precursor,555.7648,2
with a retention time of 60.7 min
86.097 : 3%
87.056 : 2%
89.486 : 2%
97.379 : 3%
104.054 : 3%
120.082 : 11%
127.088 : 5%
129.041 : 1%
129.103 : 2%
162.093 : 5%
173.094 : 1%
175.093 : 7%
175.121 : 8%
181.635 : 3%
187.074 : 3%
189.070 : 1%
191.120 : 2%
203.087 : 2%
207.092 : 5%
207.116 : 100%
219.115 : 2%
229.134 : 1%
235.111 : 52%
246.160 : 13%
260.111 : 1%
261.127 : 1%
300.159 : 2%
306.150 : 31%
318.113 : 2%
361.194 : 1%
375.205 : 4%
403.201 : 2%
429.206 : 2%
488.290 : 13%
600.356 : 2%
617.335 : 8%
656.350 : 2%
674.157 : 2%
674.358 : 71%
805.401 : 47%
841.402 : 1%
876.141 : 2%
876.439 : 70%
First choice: SFAMGELEAR
Match confidence: 99%
PTMs: none | Chemical formula: C47H75N13O16S | Theoretical neutral mass: 1109.5175 Da | Precursor error: -2.2 ppm | Backbone bonds with an ion: 8 of 9 | Measured neutral mass: 1109.515 Da | Order not fixed by the main ion series: S1-F2
Peaks accounted for:
  175.121 y1
  246.160 y2
  375.205 y3
  488.290 y4
  617.335 y5
  674.358 y6
  805.401 y7
  403.201 y7(2+)
  876.439 y8
  235.111 b2
  306.150 b3
  229.134 y2-NH3
  656.350 y6-H2O
  207.116 a2
  175.093 internal-AM-CO
  187.074 internal-GE
  191.120 internal-FA-CO
  203.087 internal-AM
  219.115 internal-FA
  260.111 internal-AMG
  300.159 internal-GEL
  429.206 internal-GELE
  86.097 imm L/I
  104.054 imm M
  120.082 imm F

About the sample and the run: Taxonomy: Arabidopsis thaliana. Recorded for this sample: genotype: DCS2 overexpression (YFP tag); treatment: immunoprecipitation bait DCS2 (YFP tag). Protease used: trypsin. Acquisition: HCD on Orbitrap Fusion.